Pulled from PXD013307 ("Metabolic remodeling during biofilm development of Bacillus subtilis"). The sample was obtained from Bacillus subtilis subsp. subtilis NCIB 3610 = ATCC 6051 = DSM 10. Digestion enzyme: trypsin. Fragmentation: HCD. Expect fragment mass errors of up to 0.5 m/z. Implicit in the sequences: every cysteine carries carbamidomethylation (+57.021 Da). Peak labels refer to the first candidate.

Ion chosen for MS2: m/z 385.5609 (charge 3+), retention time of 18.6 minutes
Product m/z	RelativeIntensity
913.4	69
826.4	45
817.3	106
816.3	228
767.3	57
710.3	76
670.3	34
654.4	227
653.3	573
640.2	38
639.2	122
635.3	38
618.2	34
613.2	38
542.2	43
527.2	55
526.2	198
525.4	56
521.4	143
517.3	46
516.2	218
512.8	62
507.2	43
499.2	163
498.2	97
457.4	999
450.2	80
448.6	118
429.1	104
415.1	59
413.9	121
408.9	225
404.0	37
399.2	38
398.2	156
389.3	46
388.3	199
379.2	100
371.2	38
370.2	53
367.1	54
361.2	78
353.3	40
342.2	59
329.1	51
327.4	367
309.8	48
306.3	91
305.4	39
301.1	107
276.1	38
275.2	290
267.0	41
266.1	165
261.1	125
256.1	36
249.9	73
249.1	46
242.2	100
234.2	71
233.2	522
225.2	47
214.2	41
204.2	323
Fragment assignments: y2 = 204.2 | a2 = 214.2 | b2-17 = 225.2 | b2 = 242.2 | y3 = 275.2 | y6^2+ = 327.4 | y4-18 = 370.2 | y4 = 388.3 | y4 isotope = 389.3 | y7^2+ = 408.9 | y8^2+ = 457.4 | y5 = 516.2 | y5 isotope = 517.3 | y9^2+ = 521.4 | b5 = 639.2 | b5 isotope = 640.2 | y6 = 653.3 | y6 isotope = 654.4 | b6 = 767.3 | y7 = 816.3 | y7 isotope = 817.3 | y8 = 913.4
Matches:
- IKPYHQIAGK [high, 99%]
Modifications: none
Explained intensity: 56%
Cleavages seen: 8 of 9
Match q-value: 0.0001
Protein match: D-3-phosphoglycerate dehydrogenase (serA, P35136)
Precursor neutral mass: 1153.661 Da
Residues whose order the peaks leave open: G9-K10